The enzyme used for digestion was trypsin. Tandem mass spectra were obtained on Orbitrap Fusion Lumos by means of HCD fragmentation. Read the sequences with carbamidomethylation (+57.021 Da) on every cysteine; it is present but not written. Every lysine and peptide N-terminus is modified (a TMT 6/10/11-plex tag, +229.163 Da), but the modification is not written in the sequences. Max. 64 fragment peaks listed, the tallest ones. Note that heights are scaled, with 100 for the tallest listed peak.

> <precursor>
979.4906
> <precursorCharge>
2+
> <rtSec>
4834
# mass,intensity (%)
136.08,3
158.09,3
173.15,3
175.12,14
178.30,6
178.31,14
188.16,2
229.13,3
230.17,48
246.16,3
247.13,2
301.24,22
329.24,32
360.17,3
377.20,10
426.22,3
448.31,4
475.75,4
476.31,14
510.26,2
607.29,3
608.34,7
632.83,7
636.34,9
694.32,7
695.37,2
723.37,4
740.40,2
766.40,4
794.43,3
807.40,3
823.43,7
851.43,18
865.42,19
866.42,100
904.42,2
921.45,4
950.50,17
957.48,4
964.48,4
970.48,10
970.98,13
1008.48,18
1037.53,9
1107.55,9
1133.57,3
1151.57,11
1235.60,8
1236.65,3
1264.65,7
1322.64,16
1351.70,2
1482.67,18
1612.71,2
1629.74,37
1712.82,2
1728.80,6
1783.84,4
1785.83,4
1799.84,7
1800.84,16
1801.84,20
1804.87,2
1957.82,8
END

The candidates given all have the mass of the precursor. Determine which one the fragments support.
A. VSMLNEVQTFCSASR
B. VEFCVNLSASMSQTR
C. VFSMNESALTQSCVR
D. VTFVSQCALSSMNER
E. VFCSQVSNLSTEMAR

E.

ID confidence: very strong, 99%
Fragment assignments:
| m/z | ion |
|---|---|
| 175.12 | y1 +R |
| 246.16 | y2 +A |
| 377.20 | y3 +M |
| 607.29 | y5 +TE |
| 694.32 | y6 +S |
| 807.40 | y7 +L |
| 921.45 | y8 +N |
| 1008.48 | y9 +S |
| 1107.55 | y10 +V |
| 1235.60 | y11 +Q |
| 1322.64 | y12 +S |
| 1482.67 | y13 +C |
| 1629.74 | y14 +F |
| 329.24 | b1 +V |
| 476.31 | b2 +F |
| 636.34 | b3 +C |
| 723.37 | b4 +S |
| 851.43 | b5 +Q |
| 950.50 | b6 +V |
| 1037.53 | b7 +S |
| 1151.57 | b8 +N |
| 1264.65 | b9 +L |
| 1712.82 | b13 |
| 158.09 | y1-NH3 |
| 229.13 | y2-NH3 |
| 360.17 | y3-NH3 |
| 904.42 | y8-NH3 |
| 1612.71 | y14-NH3 |
| 301.24 | a1 |
| 448.31 | a2 |
| 608.34 | a3 |
| 695.37 | a4 |
| 823.43 | a5 |
| 970.48 | prec-H2O^2+ |
| 970.98 | prec-NH3^2+ |
| 230.17 | cleaved tag |